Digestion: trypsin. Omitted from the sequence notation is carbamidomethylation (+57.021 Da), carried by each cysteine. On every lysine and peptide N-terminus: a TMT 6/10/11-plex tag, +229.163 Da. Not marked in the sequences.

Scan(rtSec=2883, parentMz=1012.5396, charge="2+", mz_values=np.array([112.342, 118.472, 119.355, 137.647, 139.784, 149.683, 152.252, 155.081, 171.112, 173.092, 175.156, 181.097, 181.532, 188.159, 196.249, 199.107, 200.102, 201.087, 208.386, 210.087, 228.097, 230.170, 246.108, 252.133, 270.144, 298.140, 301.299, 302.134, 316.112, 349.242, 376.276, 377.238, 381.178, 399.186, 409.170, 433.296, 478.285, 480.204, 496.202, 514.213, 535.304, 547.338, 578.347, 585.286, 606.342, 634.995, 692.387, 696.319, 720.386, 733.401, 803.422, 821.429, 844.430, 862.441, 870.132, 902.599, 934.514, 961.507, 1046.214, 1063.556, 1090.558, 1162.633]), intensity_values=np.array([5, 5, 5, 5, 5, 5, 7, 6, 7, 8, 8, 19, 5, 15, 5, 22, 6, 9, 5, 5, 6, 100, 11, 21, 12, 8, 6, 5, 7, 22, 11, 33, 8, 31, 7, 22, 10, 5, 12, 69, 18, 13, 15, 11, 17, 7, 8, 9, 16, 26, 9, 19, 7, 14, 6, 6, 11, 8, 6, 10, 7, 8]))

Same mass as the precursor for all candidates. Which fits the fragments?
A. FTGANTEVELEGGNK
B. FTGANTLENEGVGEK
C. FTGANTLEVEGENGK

It's C: FTGANTLEVEGENGK. Matched b and y ions stand at 9 for A, 11 for B and 16 for C.

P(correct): 99%
Peak labels:
y1 376.276
y2 433.296
y3 547.338
y5 733.401
y6 862.441
y7 961.507
y8 1090.558
b1 377.238
b2 478.285
b3 535.304
b4 606.342
b5 720.386
b6 821.429
b7 934.514
b8 1063.556
b9 1162.633
y6-H2O 844.430
b6-H2O 803.422
a1 349.242
a4 578.347
a5 692.387
internal EGE 316.112
tag ion 230.170